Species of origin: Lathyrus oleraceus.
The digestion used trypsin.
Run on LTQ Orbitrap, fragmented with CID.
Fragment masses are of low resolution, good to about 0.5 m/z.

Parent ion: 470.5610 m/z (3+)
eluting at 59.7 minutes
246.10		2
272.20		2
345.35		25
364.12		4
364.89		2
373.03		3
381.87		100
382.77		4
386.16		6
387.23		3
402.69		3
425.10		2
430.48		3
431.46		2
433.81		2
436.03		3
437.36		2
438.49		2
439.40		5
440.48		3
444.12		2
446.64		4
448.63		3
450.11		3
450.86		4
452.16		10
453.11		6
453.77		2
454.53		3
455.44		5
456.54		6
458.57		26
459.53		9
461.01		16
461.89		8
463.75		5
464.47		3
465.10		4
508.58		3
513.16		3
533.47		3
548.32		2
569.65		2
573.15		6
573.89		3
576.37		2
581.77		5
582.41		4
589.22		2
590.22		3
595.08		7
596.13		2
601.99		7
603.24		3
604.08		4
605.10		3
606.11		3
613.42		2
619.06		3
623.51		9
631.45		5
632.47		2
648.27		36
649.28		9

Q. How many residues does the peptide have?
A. 13 residues in total.

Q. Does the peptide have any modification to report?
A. None to report.

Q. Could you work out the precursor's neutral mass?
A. 1408.661 Da, which is the difference m/z − 1.00728 multiplied by 3.

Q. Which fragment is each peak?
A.
272.20,y2
345.35,y9^3
381.87,y7^2
386.16,y4
648.27,b6
649.28,b6 13C

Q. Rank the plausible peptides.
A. FGGDRDGYRGGPR (probable, 90%)